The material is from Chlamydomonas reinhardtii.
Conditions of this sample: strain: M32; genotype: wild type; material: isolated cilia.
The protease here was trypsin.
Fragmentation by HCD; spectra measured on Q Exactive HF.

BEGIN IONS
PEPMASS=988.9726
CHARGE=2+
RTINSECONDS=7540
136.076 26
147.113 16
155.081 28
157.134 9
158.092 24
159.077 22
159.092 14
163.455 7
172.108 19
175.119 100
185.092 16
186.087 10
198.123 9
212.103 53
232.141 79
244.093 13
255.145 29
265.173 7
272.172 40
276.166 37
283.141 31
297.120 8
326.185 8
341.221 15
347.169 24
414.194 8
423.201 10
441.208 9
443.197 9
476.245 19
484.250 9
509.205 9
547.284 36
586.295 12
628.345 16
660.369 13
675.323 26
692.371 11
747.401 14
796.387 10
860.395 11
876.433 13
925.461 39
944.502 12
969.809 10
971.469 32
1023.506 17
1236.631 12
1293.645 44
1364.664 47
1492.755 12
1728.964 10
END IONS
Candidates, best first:
- SAGDPGGAAGGGVFESLAAETR, probability 99%
Formula: C82H129N25O32; Share of listed intensity explained: 46%; Cleavages seen: 13 of 21; Protein: EF-hand domain-containing protein (CHLRE_09g399215v5, A0A2K3DEV8); Position in protein: 252-273; Precursor neutral mass: 1975.931 Da
Annotation:
158.09 y1-NH3+
159.08 b2+
175.12 y1+
186.09 internal-GGA
212.10 internal-PGG
244.09 internal-AGD
276.17 y2+
283.14 internal-PGGA
476.25 y4+
547.28 y5+
660.37 y6+
747.40 y7+
876.43 y8+
1023.51 y9+
1236.63 y12+
1293.65 y13+
1364.66 y14+
1492.76 y16+